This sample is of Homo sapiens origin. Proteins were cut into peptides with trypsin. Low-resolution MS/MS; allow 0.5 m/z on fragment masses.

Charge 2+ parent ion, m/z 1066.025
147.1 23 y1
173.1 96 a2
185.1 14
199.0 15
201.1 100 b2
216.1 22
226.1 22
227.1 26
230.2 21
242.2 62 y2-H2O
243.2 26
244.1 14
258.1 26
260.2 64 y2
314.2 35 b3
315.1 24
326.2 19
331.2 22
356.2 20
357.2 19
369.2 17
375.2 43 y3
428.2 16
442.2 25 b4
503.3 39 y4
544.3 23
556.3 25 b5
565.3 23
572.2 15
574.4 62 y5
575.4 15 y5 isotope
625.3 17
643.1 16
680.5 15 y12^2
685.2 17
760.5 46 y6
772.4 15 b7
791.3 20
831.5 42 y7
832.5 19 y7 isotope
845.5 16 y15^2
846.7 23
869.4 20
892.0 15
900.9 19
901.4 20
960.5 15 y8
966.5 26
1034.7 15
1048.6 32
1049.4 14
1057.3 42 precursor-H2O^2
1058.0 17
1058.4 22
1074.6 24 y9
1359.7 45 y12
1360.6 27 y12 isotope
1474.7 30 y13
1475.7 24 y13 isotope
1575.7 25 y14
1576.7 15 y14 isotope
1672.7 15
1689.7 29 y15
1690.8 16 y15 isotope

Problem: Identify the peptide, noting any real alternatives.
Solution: TVLQNTDGNNNEAWAKDLK, very high

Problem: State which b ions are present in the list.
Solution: b2, b3, b4, b5 and b7.